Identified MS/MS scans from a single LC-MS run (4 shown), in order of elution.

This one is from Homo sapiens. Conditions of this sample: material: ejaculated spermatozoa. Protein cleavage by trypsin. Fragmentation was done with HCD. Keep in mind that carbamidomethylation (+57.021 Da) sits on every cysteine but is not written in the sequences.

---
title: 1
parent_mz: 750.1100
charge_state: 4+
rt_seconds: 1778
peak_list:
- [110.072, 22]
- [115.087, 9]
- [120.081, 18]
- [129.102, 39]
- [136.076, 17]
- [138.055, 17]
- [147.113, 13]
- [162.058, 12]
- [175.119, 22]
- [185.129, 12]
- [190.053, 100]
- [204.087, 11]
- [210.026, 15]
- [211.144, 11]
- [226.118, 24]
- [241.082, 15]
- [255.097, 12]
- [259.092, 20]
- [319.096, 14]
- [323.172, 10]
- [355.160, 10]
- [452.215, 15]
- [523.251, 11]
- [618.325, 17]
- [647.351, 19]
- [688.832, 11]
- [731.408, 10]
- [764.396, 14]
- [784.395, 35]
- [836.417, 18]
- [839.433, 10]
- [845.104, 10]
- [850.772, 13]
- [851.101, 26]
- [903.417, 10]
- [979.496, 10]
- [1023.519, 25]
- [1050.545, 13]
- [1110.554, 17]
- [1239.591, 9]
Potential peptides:
#1 (ac)-M(ox)EEPPQEALAEPLKHESPAAPSSAGHTK (good)
Ions assigned: 190.053 = b1+, 129.102 = y1-H2O+, 784.395 = y8+, 851.101 = y25+++ isotope, 1023.519 = y11+, 110.072 = immonium H, 1110.554 = y12+, 452.215 = EPPQ internal, 319.096 = b2+, 147.113 = y1+, 850.772 = y25+++, 255.097 = b2-CH4SO+, 162.058 = a1+, 523.251 = PPQEA internal, 688.832 = y14++, 355.160 = PQE internal, 323.172 = PPQ internal, 1239.591 = y13+

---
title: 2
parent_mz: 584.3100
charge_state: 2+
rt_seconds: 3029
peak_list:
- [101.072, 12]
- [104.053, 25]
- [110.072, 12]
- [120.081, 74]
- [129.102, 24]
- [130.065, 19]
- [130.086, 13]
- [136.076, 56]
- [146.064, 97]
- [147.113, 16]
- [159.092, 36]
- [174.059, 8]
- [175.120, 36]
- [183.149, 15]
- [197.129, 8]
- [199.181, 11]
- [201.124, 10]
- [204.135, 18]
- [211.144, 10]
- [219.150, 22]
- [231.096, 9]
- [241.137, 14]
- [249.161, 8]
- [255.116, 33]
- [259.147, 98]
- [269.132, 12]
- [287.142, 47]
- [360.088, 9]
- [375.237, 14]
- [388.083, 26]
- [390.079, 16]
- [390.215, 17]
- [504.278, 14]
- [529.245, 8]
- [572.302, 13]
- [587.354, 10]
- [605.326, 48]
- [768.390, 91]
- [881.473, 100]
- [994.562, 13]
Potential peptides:
#1 (ac)-MLLYTEVTR (firm)
Ions assigned: 881.473 = y7+, 259.147 = a2+, 146.064 = a1+, 768.390 = y6+, 136.076 = immonium Y, 605.326 = y5+, 287.142 = b2+, 175.120 = y1+, 104.053 = immonium M, 375.237 = y3+, 504.278 = y4+, 994.562 = y8+, 269.132 = b2-H2O+, 201.124 = VT internal, 231.096 = TE internal, 174.059 = b1+

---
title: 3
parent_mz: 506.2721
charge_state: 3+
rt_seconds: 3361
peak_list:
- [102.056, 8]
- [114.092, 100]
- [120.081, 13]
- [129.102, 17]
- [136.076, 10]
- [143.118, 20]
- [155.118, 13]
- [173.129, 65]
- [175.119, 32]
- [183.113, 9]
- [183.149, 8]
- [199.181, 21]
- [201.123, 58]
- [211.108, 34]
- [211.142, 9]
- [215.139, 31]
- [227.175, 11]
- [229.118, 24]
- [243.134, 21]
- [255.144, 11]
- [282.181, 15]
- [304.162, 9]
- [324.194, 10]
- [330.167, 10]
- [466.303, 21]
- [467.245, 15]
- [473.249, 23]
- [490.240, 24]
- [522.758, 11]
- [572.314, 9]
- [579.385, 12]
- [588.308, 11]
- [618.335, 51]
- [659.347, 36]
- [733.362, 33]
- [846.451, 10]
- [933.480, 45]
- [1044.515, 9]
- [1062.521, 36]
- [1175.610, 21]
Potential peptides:
#1 (ac)-VSILESLDKWER (firm)
Ions assigned: 114.092 = a1+, 201.123 = a2+, 618.335 = y4+, 933.480 = y7+, 1062.521 = y8+, 211.108 = b2-H2O+, 733.362 = y5+, 175.119 = y1+, 215.139 = LE-CO internal, 490.240 = y3+, 229.118 = b2+, 199.181 = IL-CO internal, 1175.610 = y9+, 243.134 = LE internal, 467.245 = y7++, 522.758 = y8-H2O++, 588.308 = y9++, 227.175 = IL internal, 324.194 = b3-H2O+, 846.451 = y6+, 330.167 = LES internal, 1044.515 = y8-H2O+, 304.162 = y2+, 102.056 = immonium E

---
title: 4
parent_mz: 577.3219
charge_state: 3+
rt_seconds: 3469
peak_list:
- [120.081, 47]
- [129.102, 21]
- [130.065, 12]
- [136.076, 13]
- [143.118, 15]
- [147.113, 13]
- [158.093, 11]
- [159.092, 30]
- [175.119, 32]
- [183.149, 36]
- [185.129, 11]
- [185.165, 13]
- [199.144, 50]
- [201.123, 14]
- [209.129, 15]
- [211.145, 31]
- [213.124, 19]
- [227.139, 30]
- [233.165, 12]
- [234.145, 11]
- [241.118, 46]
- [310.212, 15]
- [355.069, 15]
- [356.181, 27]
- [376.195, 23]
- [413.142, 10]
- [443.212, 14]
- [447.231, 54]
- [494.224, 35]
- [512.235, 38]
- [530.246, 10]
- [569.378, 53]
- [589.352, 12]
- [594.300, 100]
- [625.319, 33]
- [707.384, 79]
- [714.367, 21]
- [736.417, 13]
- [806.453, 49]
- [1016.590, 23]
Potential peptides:
#1 (ac)-ALESSIAPIVIFASNR (firm)
Ions assigned: 594.300 = y5+, 707.384 = y6+, 447.231 = y4+, 199.144 = a2+, 806.453 = y7+, 120.081 = immonium F, 512.235 = b5-H2O+, 183.149 = PI-CO internal, 625.319 = b6-H2O+, 175.119 = y1+, 211.145 = PI internal, 227.139 = b2+, 356.181 = b3+, 1016.590 = y9+, 376.195 = y3+, 714.367 = b7+, 209.129 = b2-H2O+, 310.212 = PIV internal, 201.123 = SI internal, 443.212 = b4+, 185.129 = IA internal, 158.093 = y1-NH3+, 530.246 = b5+